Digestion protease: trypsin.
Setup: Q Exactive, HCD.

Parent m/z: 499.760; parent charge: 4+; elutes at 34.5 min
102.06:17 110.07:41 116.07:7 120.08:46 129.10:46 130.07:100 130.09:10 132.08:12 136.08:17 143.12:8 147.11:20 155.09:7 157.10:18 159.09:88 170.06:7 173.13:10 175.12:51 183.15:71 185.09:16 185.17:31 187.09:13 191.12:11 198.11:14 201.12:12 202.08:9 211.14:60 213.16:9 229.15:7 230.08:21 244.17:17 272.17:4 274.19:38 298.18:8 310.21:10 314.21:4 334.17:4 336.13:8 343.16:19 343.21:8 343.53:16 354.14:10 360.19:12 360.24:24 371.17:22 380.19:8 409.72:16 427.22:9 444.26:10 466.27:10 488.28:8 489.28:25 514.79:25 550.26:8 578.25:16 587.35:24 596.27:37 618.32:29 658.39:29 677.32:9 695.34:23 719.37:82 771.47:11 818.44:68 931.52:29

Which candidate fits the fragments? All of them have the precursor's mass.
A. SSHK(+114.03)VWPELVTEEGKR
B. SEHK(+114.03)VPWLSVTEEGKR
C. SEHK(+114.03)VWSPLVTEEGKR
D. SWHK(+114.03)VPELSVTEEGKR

C, i.e. SEHK(+114.03)VWSPLVTEEGKR. Matched fragment ions of the b and y series: 10 for A, 11 for B, 15 for C and 8 for D.

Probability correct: 90%
Fragment annotation: immonium W at 159.09 | y6 at 719.37 | internal PL-CO at 183.15 | y7 at 818.44 | internal PL at 211.14 | y1 at 175.12 | immonium H at 110.07 | b4 at 596.27 | internal LV-CO at 185.17 | y5 at 618.32 | y8 at 931.52 | y9++ at 514.79 | y4 at 489.28 | y3 at 360.24 | b5 at 695.34 | internal SP-CO at 157.10 | immonium E at 102.06 | internal SP at 185.09 | y9+++ at 343.53 | b4-H2O at 578.25 | y7++ at 409.72 | y6++ at 360.19 | internal VT at 201.12 | internal VT-CO at 173.13 | y8++ at 466.27 | b3 at 354.14 | internal PLV at 310.21 | b5-H2O at 677.32 | internal LV at 213.16 | internal HK(+114.03) at 380.19 | b3-H2O at 336.13 | internal SPL at 298.18 | y3-NH3 at 343.21 | internal LVT at 314.21